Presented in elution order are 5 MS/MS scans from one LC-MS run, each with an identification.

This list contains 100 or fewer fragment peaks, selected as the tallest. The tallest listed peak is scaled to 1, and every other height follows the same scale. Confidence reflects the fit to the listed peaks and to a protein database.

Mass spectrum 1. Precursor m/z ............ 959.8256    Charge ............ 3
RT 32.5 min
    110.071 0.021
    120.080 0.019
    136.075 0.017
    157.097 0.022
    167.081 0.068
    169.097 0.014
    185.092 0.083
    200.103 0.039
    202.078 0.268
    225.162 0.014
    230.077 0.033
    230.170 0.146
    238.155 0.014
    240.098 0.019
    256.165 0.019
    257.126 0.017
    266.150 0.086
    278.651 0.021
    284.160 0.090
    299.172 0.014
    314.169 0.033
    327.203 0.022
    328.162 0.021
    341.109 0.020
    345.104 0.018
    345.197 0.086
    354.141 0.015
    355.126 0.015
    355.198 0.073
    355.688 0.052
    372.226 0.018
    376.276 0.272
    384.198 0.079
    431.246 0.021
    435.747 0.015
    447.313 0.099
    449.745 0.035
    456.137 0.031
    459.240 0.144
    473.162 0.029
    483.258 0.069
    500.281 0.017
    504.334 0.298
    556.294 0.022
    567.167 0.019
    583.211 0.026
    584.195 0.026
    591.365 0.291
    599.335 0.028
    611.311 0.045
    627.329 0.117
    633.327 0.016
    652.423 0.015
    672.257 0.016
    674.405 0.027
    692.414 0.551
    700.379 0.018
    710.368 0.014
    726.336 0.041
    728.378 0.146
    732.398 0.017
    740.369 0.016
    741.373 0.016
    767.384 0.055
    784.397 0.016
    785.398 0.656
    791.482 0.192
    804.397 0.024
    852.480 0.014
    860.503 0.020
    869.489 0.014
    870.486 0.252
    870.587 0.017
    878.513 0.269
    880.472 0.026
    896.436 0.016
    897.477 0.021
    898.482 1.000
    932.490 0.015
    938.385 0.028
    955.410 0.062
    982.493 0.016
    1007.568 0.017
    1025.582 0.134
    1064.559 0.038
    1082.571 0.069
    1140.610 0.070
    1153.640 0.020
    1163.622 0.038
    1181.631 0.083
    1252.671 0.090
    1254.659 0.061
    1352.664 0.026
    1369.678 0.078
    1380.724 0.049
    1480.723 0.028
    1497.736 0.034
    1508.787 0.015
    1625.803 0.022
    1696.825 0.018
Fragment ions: y1 +K[+229.1629] = 376.276 | y2 +A = 447.313 | y3 +G = 504.334 | y4 +S = 591.365 | y5 +T = 692.414 | y6 +V = 791.482 | y7 +S = 878.513 | y8 +F = 1025.582 | y9 +D = 1140.610 | y10 +N = 1254.659 | y11 +D = 1369.678 | y12 +Q = 1497.736 | y13 +Q = 1625.803 | y14 +A = 1696.825 | b1 +[+229.1629]-D = 345.197 | b2 +N = 459.240 | b3 +P = 556.294 | b4 +A = 627.329 | b5 +T = 728.378 | b6 +G = 785.398 | b7 +I = 898.482 | b9 +PS = 1082.571 | b10 +V = 1181.631 | b11 +A = 1252.671 | b12 +Q = 1380.724 | b13 +Q = 1508.787 | y5-H2O = 674.405 | y7-H2O = 860.503 | y8-H2O = 1007.568 | y12-NH3 = 1480.723 | y12-H2O++ = 740.369 | y13-H2O++ = 804.397 | b5-H2O = 710.368 | b6-H2O = 767.384 | b7-H2O = 880.472 | b9-H2O = 1064.559 | b10-H2O = 1163.622 | a2 = 431.246 | a4 = 599.335 | a5 = 700.379 | a7 = 870.486 | a10 = 1153.640 | PS-CO internal = 157.097 | PS-H2O internal = 167.081 | PA internal = 169.097 | PS internal = 185.092 | AQ internal = 200.103 | DN internal = 230.077 | QQ internal = 257.126 | PSV-H2O internal = 266.150 | PSV internal = 284.160 | VAQ internal = 299.172 | AQQ internal = 328.162 | DND internal = 345.104 | GIPS internal = 355.198 | QDND internal = 473.162 | PSVAQ internal = 483.258 | PSVAQQ internal = 611.311 | Imm-F = 120.080 | cleaved tag = 230.170
Sequence: [+229.1629]-DNPATGIPSVAQQDNDFSVTSGAK[+229.1629] 0.99
Precursor mass error: -0.3 ppm
Backbone bonds with an ion: 22 of 23

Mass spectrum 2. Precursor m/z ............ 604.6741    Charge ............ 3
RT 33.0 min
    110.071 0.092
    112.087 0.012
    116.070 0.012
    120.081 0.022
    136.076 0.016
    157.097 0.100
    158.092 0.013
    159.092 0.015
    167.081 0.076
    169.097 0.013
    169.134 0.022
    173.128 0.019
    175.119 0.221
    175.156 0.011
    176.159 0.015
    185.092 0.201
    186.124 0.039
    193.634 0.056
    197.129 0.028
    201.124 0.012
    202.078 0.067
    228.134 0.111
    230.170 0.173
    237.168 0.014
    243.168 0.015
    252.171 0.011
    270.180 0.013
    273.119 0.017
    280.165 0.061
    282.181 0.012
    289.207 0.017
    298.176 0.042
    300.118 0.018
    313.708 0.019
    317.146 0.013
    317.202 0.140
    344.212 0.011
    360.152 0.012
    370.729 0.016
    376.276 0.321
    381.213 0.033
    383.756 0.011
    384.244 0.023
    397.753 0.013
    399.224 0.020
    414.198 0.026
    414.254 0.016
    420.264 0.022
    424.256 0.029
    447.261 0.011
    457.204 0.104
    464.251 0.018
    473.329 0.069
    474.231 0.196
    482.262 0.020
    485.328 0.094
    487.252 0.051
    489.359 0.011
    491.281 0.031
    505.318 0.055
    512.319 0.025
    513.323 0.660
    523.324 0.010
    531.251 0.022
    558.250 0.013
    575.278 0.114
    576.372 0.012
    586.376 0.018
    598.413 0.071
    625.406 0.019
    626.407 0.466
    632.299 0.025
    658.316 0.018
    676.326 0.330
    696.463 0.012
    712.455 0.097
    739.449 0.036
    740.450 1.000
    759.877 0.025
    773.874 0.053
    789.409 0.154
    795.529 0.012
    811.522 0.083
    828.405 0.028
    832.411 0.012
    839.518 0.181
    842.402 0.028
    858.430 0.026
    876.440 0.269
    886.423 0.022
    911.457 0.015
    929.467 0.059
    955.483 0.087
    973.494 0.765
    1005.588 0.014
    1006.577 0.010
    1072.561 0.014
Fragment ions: y1 +R = 175.119 | y4 +PSD = 474.231 | y5 +T = 575.278 | y6 +T = 676.326 | y7 +I = 789.409 | y8 +S = 876.440 | y9 +P = 973.494 | y9++ = 487.252 | y10 +V = 1072.561 | b1 +[+229.1629]-S = 317.202 | b2 +P = 414.254 | b3 +V = 513.323 | b4 +I = 626.407 | b5 +N = 740.450 | b6 +V = 839.518 | y1-NH3 = 158.092 | y2-NH3 = 273.119 | y3-NH3 = 360.152 | y4-NH3 = 457.204 | y5-NH3 = 558.250 | y6-H2O = 658.316 | y8-H2O = 858.430 | y9-H2O = 955.483 | b8-H2O = 1005.588 | b8-NH3 = 1006.577 | a1 = 289.207 | a3 = 485.328 | a4 = 598.413 | a5 = 712.455 | a6 = 811.522 | PS-CO internal = 157.097 | PS-H2O internal = 167.081 | PV-CO internal = 169.134 | SI-CO internal = 173.128 | PS internal = 185.092 | PV internal = 197.129 | SI internal = 201.124 | IN internal = 228.134 | PSI-H2O internal = 280.165 | PSI internal = 298.176 | PSD internal = 300.118 | PSIT internal = 399.224 | PVIN internal = 424.256 | PVINV internal = 523.324 | Imm-R-NH3 = 112.087 | cleaved tag = 230.170
Sequence: [+229.1629]-SPVINVPSITTPSDR 0.99
Precursor mass error: +0.7 ppm
Backbone bonds with an ion: 12 of 14

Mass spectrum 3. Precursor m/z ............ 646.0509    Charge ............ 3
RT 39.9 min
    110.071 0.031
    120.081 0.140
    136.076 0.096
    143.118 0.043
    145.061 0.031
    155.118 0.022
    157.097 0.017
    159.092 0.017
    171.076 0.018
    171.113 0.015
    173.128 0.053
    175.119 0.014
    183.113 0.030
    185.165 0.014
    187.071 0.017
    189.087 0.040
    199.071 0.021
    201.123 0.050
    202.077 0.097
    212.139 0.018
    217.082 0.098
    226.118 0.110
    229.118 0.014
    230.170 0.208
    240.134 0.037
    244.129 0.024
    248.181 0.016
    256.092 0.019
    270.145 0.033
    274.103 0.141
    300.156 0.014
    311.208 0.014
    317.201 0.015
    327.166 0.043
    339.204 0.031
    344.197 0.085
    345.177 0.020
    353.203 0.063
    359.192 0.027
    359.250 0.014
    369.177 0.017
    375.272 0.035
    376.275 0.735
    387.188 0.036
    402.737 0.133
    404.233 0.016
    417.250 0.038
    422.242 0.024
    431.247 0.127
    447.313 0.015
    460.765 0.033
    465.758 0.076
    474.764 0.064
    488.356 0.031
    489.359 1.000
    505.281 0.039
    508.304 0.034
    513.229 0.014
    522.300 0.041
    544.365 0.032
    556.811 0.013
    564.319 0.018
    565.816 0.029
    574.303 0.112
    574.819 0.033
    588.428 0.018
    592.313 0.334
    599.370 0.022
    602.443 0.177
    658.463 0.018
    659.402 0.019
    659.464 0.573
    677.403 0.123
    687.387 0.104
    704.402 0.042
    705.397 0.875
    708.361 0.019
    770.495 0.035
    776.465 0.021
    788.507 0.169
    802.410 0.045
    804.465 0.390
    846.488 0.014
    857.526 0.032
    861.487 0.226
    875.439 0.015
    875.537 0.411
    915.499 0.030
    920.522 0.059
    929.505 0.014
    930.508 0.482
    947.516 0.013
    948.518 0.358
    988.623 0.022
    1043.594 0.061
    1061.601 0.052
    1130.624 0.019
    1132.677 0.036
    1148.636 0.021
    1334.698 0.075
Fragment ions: y1 +K[+229.1629] = 376.275 | y2 +L = 489.359 | y3 +I = 602.443 | y4 +G = 659.464 | y5 +E = 788.507 | y6 +S = 875.537 | y7 +I = 988.623 | y9 +GS = 1132.677 | b1 +[+229.1629]-S = 317.201 | b2 +S = 404.233 | b3 +T = 505.281 | b4 +S = 592.313 | b5 +I = 705.397 | b6 +V = 804.465 | b7 +G = 861.487 | b8 +S = 948.518 | b9 +I = 1061.601 | b10 +S = 1148.636 | b12 +EG = 1334.698 | y1-NH3 = 359.250 | y5-H2O = 770.495 | y6-H2O = 857.526 | b4-H2O = 574.303 | b5-H2O = 687.387 | b8-H2O = 930.508 | b9-H2O = 1043.594 | b10-H2O = 1130.624 | a4 = 564.319 | a5 = 677.403 | a8 = 920.522 | GI-CO internal = 143.118 | GS internal = 145.061 | VG internal = 157.097 | ST-H2O internal = 171.076 | GI internal = 171.113 | SI-CO internal = 173.128 | SI-H2O internal = 183.113 | EG internal = 187.071 | ST internal = 189.087 | SE-H2O internal = 199.071 | SI internal = 201.123 | SE internal = 217.082 | VGS-H2O internal = 226.118 | VGS internal = 244.129 | SEG-H2O internal = 256.092 | SEG internal = 274.103 | EGI internal = 300.156 | GSIS internal = 345.177 | ISEG internal = 387.188 | cleaved tag = 230.170
Sequence: [+229.1629]-SSTSIVGSISEGILK[+229.1629] 0.99
Precursor mass error: +0.8 ppm
Backbone bonds with an ion: 14 of 14

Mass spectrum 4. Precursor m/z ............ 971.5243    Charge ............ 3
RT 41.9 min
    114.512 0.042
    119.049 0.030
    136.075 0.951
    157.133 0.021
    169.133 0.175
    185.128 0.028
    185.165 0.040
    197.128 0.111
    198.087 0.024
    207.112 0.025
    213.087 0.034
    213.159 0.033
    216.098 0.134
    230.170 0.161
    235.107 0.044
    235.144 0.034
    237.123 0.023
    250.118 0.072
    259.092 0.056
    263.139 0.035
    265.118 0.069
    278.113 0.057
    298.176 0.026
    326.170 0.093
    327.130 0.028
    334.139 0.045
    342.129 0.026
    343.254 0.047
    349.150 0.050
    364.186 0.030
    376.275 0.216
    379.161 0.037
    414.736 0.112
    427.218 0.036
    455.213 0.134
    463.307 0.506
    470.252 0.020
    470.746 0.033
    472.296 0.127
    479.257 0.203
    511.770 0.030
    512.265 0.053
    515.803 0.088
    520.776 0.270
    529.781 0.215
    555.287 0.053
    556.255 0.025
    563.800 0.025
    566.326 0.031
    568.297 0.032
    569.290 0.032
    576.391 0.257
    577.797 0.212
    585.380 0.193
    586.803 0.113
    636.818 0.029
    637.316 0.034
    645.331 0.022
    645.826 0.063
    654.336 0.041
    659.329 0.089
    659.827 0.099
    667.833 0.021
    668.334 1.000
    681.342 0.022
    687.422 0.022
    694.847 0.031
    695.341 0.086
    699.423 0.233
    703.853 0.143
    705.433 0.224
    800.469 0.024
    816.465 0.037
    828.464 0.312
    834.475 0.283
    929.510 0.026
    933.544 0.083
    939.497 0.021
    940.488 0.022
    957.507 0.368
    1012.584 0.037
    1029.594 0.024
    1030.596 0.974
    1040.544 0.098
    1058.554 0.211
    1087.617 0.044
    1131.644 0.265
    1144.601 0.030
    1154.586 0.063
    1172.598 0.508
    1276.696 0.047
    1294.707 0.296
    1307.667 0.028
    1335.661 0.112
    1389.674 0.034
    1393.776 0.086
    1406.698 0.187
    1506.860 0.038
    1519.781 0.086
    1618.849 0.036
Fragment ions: y1 +K[+229.1629] = 376.275 | y2 +S = 463.307 | y3 +I = 576.391 | y4 +E = 705.433 | y5 +E = 834.475 | y6 +V = 933.544 | y7 +P = 1030.596 | y7++ = 515.803 | y8 +T = 1131.644 | y8++ = 566.326 | y9 +Y = 1294.707 | y10 +V = 1393.776 | y11 +L = 1506.860 | b1 +[+229.1629]-I = 343.254 | b2 +E = 472.296 | b3 +I = 585.380 | b4 +N = 699.423 | b5 +E = 828.464 | b6 +E = 957.507 | b7 +T = 1058.554 | b8 +N = 1172.598 | b9 +Y = 1335.661 | b10 +A = 1406.698 | b11 +L = 1519.781 | b12 +V = 1618.849 | y4-H2O = 687.422 | y5-H2O = 816.465 | y7-H2O = 1012.584 | y9-H2O = 1276.696 | b6-H2O = 939.497 | b6-NH3 = 940.488 | b7-H2O = 1040.544 | b8-H2O = 1154.586 | b10-NH3 = 1389.674 | a5 = 800.469 | a6 = 929.510 | a8 = 1144.601 | a9 = 1307.667 | AL-CO internal = 157.133 | PV-CO internal = 169.133 | AL internal = 185.128 | LV-CO internal = 185.165 | PV internal = 197.128 | TN-H2O internal = 198.087 | YA-CO internal = 207.112 | LV internal = 213.159 | TN internal = 216.098 | YA internal = 235.107 | VY-CO internal = 235.144 | YT-CO internal = 237.123 | NY-CO internal = 250.118 | EE internal = 259.092 | VY internal = 263.139 | YT internal = 265.118 | NY internal = 278.113 | TPV internal = 298.176 | PVE internal = 326.170 | NYA internal = 349.150 | VYT internal = 364.186 | TNY internal = 379.161 | TPVE internal = 427.218 | PVEE internal = 455.213 | PVEEI internal = 568.297 | Imm-Y = 136.075 | cleaved tag = 230.170
Sequence: [+229.1629]-IEINEETNYALVYTPVEEISK[+229.1629] 0.99
Precursor mass error: +1.3 ppm
Backbone bonds with an ion: 20 of 20

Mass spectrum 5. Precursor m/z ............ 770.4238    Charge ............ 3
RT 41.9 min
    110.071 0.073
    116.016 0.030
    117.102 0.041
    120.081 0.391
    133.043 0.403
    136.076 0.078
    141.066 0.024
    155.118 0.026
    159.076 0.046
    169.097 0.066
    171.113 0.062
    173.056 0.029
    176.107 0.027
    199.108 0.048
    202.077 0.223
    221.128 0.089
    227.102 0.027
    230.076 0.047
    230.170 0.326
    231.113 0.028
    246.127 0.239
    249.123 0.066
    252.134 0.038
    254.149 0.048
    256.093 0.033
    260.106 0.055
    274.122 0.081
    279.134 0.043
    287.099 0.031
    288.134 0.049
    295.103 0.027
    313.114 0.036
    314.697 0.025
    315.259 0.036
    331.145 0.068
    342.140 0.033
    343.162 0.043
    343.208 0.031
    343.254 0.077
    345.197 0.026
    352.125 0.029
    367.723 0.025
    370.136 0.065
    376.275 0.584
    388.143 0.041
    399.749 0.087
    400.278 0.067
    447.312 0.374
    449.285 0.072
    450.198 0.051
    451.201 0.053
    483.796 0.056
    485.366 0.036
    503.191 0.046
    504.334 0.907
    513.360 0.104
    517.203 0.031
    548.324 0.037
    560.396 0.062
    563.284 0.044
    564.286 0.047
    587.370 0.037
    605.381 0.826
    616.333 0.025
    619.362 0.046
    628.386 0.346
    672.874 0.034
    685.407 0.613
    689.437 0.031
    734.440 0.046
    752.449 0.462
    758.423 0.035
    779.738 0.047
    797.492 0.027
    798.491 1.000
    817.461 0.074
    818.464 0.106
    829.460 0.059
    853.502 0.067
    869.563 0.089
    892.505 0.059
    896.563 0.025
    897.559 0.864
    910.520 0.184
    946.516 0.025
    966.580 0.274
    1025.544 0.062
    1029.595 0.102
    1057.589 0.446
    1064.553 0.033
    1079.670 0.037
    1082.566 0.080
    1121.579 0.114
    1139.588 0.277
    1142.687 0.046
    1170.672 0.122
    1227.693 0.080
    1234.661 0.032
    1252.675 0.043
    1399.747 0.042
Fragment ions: y1 +K[+229.1629] = 376.275 | y2 +A = 447.312 | y3 +G = 504.334 | y4 +T = 605.381 | y5 +F = 752.449 | y6 +T = 853.502 | y7 +G = 910.520 | y8 +D = 1025.544 | y9 +G = 1082.566 | y10 +G = 1139.588 | y11 +I = 1252.675 | b1 +[+229.1629]-L = 343.254 | b2 +G = 400.278 | b3 +I = 513.360 | b4 +D = 628.386 | b5 +G = 685.407 | b6 +L = 798.491 | b7 +V = 897.559 | b8 +C[+57.0215] = 1057.589 | b9 +I = 1170.672 | b10 +G = 1227.693 | b12 +GD = 1399.747 | y4-H2O = 587.370 | y5-H2O = 734.440 | y5-H2O++ = 367.723 | y7-H2O = 892.505 | y9-H2O = 1064.553 | y10-H2O = 1121.579 | y11-H2O = 1234.661 | a1 = 315.259 | a3 = 485.366 | a7 = 869.563 | a8 = 1029.595 | a9 = 1142.687 | GT-H2O internal = 141.066 | GT internal = 159.076 | GI internal = 171.113 | DG internal = 173.056 | TF-CO internal = 221.128 | GGD internal = 230.076 | TF-H2O internal = 231.113 | C[+57.0215]I-CO internal = 246.127 | TF internal = 249.123 | VC[+57.0215] internal = 260.106 | C[+57.0215]I internal = 274.122 | GGDG internal = 287.099 | C[+57.0215]IG internal = 331.145 | GIDG internal = 343.162 | Imm-F = 120.081 | Imm-C(cam) = 133.043 | cleaved tag = 230.170
Sequence: [+229.1629]-LGIDGLVC[+57.0215]IGGDGTFTGAK[+229.1629] 0.99
Precursor mass error: -0.3 ppm
Backbone bonds with an ion: 18 of 18

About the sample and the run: Sampled organism(s): Chryseobacterium sp. P567. Sample conditions: strain: WX1; material: cells; time: 24 h; medium: doxycycline degradation medium. The protease used was trypsin. For these measurements the instrument was Orbitrap Exploris 480 and fragmentation was done by HCD.